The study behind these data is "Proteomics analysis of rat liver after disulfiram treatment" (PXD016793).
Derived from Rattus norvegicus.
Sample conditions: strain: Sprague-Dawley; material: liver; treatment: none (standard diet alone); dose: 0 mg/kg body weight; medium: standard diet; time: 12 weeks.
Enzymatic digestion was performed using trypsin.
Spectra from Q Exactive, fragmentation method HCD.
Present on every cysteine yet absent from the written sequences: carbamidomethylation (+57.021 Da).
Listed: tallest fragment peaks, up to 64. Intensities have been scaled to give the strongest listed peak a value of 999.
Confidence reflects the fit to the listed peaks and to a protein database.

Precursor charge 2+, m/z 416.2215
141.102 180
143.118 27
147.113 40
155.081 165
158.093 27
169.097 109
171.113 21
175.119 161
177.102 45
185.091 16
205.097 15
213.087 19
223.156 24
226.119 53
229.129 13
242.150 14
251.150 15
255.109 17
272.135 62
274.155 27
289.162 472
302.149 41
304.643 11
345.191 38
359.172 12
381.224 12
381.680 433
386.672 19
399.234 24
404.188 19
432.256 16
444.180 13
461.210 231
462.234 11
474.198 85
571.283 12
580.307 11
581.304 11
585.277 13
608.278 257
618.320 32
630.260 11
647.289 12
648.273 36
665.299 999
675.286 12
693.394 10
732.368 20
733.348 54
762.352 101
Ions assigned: y1 +K 147.113, y3 +PW[+31.9898] 462.234, y6 +AQA 732.368, b2 +VA 171.113, a2 143.118
Interpretation: VAQAPW[+31.9898]K, 25%; alternatively none of these, 75%
Neutral mass: 830.428 Da